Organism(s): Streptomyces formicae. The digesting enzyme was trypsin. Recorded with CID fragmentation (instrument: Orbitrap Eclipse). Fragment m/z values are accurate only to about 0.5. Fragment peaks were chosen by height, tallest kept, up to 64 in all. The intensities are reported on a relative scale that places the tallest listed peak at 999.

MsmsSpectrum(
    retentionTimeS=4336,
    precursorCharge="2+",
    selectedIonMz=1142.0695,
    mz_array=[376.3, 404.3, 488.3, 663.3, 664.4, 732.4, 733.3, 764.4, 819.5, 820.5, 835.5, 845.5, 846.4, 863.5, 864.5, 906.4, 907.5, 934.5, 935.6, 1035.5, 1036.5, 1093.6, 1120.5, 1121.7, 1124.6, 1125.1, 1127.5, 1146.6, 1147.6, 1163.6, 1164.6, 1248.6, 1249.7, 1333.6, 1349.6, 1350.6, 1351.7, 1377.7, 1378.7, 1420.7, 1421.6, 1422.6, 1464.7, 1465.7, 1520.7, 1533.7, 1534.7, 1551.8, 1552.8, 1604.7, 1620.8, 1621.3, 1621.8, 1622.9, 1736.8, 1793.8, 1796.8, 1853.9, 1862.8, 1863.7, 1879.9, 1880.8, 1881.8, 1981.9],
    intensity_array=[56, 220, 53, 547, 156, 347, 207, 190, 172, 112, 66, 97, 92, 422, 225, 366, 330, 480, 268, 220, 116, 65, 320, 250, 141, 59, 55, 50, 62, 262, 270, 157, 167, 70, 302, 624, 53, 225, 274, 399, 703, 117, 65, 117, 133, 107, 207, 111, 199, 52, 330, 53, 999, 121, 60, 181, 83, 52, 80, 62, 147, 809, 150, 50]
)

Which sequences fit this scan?
[TMTpro]-VSGDTVAWQESSPFGQQR
Confidence in the match: confident

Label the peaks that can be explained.
ion	m/z
a1	376.3
b1	404.3
y4	488.3
b4	663.3
b4 iso1	664.4
y6	732.4
y6 iso1	733.3
b5	764.4
y7	819.5
y7 iso1	820.5
a6	835.5
b6-H2O	845.5
b6	863.5
b6 iso1	864.5
y8	906.4
b7	934.5
b7 iso1	935.6
y9	1035.5
y9 iso1	1036.5
b8	1120.5
b8 iso1	1121.7
y10-NH3	1146.6
y10	1163.6
b9	1248.6
y11	1349.6
b10	1377.7
y12	1420.7
b11	1464.7
b12-H2O	1533.7
b12-NH3	1534.7
b12	1551.8
y14	1620.8
y17-NH3	1862.8
y17-NH3 iso1	1863.7
y17	1879.9

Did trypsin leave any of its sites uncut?
No, none.

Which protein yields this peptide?
Zinc metalloproteinase / aureolysin (KY5_6977c, A0A291QKM1), residues 732 to 749.

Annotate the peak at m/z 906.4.
m/z: 906.4 | Ion: y8 | Description: the last 8 residues (SSPFGQQR), charge 1+